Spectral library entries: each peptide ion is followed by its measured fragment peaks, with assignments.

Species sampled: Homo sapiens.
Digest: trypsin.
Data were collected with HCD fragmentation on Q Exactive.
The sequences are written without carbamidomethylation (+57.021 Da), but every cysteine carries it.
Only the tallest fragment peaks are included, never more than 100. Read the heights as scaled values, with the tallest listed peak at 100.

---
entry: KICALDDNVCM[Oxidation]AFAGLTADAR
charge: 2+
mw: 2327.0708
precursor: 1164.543
mz_array: [186.076,204.087,232.076,246.156,345.160,360.478,361.184,366.139,432.218,473.253,533.271,534.267,558.347,575.211,586.337,701.366,703.369,774.411,788.335,792.957,808.491,816.393,921.477,930.441,977.454,992.517,1029.506,1035.464,1046.467,1061.010,1074.514,1075.534,1081.227,1098.885,1119.590,1120.839,1123.581,1124.056,1125.044,1132.547,1139.537,1155.540,1156.052,1156.535,1157.554,1189.094,1235.592,1289.662,1299.577,1300.571,1448.682,1512.704,1563.728,1564.687,1627.721,1678.776,1742.751,1743.765,1744.745,2082.907,2084.921]
intensity_array: [4,25,5,68,13,3,13,4,12,6,24,5,5,4,14,29,28,20,4,4,4,29,21,4,4,8,21,5,5,5,6,5,6,4,5,4,6,5,5,100,6,8,24,18,19,5,22,5,16,25,7,22,15,7,17,7,16,20,7,6,13]
annotation: [null,null,"internal CA","y2","internal ICA",null,"y3",null,"y4","b4","y5",null,"a5",null,"b5","b6","y7","y8",null,null,null,"b7","y9","b8",null,"y10","b9",null,null,null,null,null,null,null,null,null,null,null,null,"prec-CH4SO^2+","y11","prec-H2O^2+",null,null,null,null,"y12-CH4SO",null,"y12","y12 M+1",null,"y14","y15-CH4SO",null,"y15",null,"y16","y16 M+1",null,"b19",null]
Confidence: confident, 99%

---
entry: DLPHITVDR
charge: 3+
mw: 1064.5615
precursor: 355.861
mz_array: [183.113,183.149,184.097,185.129,185.165,187.108,187.146,195.113,197.129,199.144,199.181,200.139,201.104,201.124,201.143,202.110,204.135,207.125,213.124,215.140,223.156,226.954,229.118,235.120,242.155,242.661,243.134,244.966,246.128,247.167,249.159,249.185,251.150,253.947,257.155,260.197,271.176,273.119,274.188,277.015,283.263,285.010,288.201,290.144,294.974,295.958,305.130,305.627,311.207,331.210,334.679,338.183,339.194,341.183,347.230,348.210,354.179,354.221,358.223,359.029,359.243,361.702,370.707,373.257,379.251,385.245,389.215,401.288,410.228,416.262,419.183,419.234,421.722,422.240,448.236,450.272,483.299,484.289,487.305,490.262,490.322,501.246,501.314,502.311,512.320,516.340,521.319,529.816,530.330,541.347,543.638,543.720,565.347,603.348,615.408,635.359,643.415,663.351,668.352,740.403]
intensity_array: [12,8,3,15,2,2,2,3,6,2,6,1,1,100,2,1,6,8,8,7,10,3,5,52,7,2,2,10,2,2,2,84,10,3,2,7,3,2,11,1,3,8,8,2,2,3,1,1,9,2,6,5,2,2,3,8,2,2,8,2,2,2,45,28,2,1,6,17,2,2,2,38,2,3,7,2,2,16,2,43,1,3,38,8,6,14,2,2,64,2,2,1,2,72,6,2,5,2,6,15]
annotation: [null,null,null,null,null,null,null,"y3^2+",null,null,null,null,null,"a2",null,null,null,null,null,null,null,null,"b2",null,null,null,null,null,null,null,null,null,null,null,null,null,null,"y2-NH3",null,null,null,null,null,"y2",null,null,null,null,null,null,null,null,null,null,null,null,null,null,null,null,null,"y6-H2O^2+","y6^2+",null,null,null,"y3",null,"y7-H2O^2+",null,null,"y7^2+",null,null,null,null,null,null,null,"y4",null,null,null,null,null,null,null,null,null,null,null,null,null,"y5",null,null,null,"internal PHITVD",null,"y6"]
Confidence: confident, 99%

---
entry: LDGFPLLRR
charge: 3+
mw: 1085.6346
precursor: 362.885
mz_array: [183.113,183.149,190.053,197.129,198.149,199.181,201.124,203.091,207.973,208.956,214.144,217.106,229.119,242.176,263.901,264.910,279.916,280.904,281.912,286.922,288.201,299.093,304.899,304.932,319.212,320.919,321.931,322.875,322.915,327.724,329.101,330.228,345.154,348.238,389.249,427.279,429.769,444.310,478.279,478.774,480.332,485.230,485.728,487.283,498.341,517.306,536.319,540.363,543.384,630.399,631.375,637.414,654.441,799.453]
intensity_array: [4,2,1,1,68,1,5,1,1,2,2,3,1,3,1,1,3,13,21,3,3,1,5,3,6,13,13,1,100,13,2,29,1,7,1,1,34,1,3,3,2,1,1,21,2,1,4,2,3,3,1,7,4,1]
annotation: [null,null,null,null,null,null,"a2",null,null,null,"y3-NH3^2+",null,"b2",null,null,null,null,null,null,null,null,null,null,null,"y5-NH3^2+",null,null,null,null,"y5^2+",null,null,null,null,null,"y3-NH3","y7^2+",null,"y8-H2O^2+","y8-NH3^2+","internal PLLR",null,null,"y8^2+",null,null,null,"y4-NH3",null,null,null,"y5-NH3","y5",null]
Confidence: confident, 99%